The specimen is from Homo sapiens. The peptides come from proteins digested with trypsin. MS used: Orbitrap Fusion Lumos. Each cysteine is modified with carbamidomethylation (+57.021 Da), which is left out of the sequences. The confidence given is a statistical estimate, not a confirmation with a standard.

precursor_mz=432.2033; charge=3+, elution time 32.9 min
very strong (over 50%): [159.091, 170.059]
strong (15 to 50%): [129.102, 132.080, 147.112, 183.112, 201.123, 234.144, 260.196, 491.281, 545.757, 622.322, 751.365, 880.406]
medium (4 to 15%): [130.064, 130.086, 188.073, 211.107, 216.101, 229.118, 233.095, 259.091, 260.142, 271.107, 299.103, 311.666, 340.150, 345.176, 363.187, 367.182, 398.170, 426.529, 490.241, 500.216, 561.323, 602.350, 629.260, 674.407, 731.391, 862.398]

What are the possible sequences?
WEVEEMKESK [very strong]

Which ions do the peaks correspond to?
147.11  y1
234.14  y2
363.19  y3
491.28  y4
622.32  y5
311.67  y5++
751.37  y6
880.41  y7
490.24  y8++
129.10  y1-H2O
130.09  y1-NH3
345.18  y3-H2O
367.18  y6-H2O++
862.40  y7-H2O
545.76  y9-H2O++
426.53  precursor-NH3+++
201.12  EV-CO internal
211.11  EV-H2O internal
229.12  EV internal
259.09  EE internal
260.14  MK internal
159.09  imm(W)

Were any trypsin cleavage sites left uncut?
The peptide has 1, after K7.

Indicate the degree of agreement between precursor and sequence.
Against the calculated m/z of 432.2043, the error is -2.3 ppm.

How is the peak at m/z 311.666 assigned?
The peak at m/z 311.666 is assigned to y5++, which represents the last 5 residues (MKESK), charge 2+.